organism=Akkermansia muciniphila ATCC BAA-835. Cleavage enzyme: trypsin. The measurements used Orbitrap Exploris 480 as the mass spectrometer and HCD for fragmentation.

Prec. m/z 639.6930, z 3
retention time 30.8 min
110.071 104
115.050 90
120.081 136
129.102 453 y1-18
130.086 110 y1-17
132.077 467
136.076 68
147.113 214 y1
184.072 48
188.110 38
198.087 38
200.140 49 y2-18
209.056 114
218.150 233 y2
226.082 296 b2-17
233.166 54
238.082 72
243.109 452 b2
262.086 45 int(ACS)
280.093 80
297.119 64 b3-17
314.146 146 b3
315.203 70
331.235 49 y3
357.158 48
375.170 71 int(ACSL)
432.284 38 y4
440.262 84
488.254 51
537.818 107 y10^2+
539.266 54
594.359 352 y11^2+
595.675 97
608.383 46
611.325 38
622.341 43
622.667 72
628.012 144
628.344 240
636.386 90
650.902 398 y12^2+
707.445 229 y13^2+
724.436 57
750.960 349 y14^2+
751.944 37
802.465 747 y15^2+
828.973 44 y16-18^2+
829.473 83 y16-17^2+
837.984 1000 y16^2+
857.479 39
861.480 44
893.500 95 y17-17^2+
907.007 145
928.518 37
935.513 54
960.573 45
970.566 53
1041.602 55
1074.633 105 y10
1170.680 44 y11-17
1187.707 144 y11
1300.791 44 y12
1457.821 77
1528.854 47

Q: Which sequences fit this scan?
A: NQACSLILNGRITTTLAK 99%

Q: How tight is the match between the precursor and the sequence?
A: Referenced to the computed m/z of 639.6911, the error is +3.0 ppm.